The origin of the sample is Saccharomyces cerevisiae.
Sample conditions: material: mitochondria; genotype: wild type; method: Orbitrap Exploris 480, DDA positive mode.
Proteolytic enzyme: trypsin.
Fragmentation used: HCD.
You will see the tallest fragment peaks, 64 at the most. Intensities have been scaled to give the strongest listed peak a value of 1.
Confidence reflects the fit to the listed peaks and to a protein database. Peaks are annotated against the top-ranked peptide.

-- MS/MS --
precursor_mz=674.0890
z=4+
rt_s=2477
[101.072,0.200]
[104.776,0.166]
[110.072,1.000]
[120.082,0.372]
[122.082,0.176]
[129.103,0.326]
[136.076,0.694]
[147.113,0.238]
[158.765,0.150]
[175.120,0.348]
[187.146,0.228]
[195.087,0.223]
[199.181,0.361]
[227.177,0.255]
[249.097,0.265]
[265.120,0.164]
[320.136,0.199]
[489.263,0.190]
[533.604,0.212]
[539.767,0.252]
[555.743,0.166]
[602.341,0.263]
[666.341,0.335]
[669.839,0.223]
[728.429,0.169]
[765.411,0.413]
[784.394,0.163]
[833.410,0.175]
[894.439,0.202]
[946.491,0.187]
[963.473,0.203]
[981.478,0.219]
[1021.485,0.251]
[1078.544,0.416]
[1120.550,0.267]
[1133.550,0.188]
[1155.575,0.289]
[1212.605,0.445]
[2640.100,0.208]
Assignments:
  101.072 a1
  110.072 Imm-H
  120.082 Imm-F
  136.076 Imm-Y
  175.120 y1
  249.097 b2-17
  320.136 b3-17
  489.263 y3
  539.767 y8^2
  602.341 y4
  669.839 prec-17^4
  765.411 y5
  894.439 y6
  963.473 y7-18
  981.478 y7
  1021.485 b9
  1078.544 y8
Candidates, best first:
1. QHAFAHIESHLDKTPSEYIQWR	90%
Elemental formula: C122H177N35O35
Monoisotopic mass: 2692.3146 Da
Precursor error: +4.5 ppm
Share of listed intensity explained: 53%
Bond coverage: 8 of 21
Measured neutral mass: 2692.327 Da
Order taken from the database: Q1-S9, H10-T14, Q20-W21